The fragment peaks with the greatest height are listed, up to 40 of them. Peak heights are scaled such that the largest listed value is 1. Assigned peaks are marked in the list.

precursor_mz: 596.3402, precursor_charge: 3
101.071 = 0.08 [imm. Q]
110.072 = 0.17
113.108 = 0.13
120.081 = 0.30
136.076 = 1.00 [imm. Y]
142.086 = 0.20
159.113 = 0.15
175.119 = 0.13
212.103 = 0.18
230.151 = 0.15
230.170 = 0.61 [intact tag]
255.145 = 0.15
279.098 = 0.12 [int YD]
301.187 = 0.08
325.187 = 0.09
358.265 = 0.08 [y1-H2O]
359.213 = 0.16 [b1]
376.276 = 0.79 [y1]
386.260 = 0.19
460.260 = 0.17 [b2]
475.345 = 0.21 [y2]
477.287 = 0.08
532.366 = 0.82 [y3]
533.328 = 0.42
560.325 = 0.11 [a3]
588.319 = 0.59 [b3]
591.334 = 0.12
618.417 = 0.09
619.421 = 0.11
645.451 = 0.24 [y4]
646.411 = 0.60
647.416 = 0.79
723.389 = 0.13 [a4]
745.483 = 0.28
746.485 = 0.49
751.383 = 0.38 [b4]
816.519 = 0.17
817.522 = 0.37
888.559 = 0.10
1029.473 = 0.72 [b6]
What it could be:
1. (+229.16)-ETQYYDILGVK(+229.16) - high, 99%
Modifications: a TMT 6/10/11-plex tag on the N-terminus and a TMT 6/10/11-plex tag on K11 | Mass error: +3.9 ppm | Intensity explained: 53% | Backbone bonds with an ion: 9 of 10 | Measured neutral mass: 1785.999 Da | Residues the ladder does not order: Y5-D6

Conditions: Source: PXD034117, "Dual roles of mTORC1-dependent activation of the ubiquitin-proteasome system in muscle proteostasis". The material is from Mus musculus. Experimental condition: material: skeletal muscle. The proteins had been digested by trypsin. Mass spectrometer: Q Exactive HF.